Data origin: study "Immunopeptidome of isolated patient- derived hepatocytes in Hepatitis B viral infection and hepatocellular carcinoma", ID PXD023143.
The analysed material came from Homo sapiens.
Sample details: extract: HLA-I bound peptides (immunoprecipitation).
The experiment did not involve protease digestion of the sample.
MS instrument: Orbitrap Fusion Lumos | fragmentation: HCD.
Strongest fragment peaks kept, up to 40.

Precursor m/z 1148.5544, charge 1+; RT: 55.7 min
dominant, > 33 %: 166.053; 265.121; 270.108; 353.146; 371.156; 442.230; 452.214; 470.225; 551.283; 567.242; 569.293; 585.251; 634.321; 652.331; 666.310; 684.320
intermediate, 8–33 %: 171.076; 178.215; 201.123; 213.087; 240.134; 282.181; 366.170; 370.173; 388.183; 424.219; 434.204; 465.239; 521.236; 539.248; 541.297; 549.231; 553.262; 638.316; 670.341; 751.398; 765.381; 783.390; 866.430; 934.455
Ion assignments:
ion	m/z
y(1)	166.053
y(2)-CH4SO	201.123
y(2)	265.121
PDG internal	270.108
y(3)	366.170
PDGT internal	371.156
y(4)	465.239
PDGTV internal	470.225
b(6)-H2O	567.242
PDGTVV internal	569.293
b(6)	585.251
b(7)-H2O	666.310
b(7)	684.320
b(8)-H2O	765.381
b(8)	783.390
b(9)-H2O	866.430
y(9)	934.455
Sequences that fit: {"DVPDGTVVTVM(+15.99)": "99%"}
Formula: C48H81N11O19S | Error: +3.5 ppm | Explained intensity: 52% | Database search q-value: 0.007 | Precursor neutral mass: 1147.547 Da | Residues the ladder does not order: D1-V2, P3-T6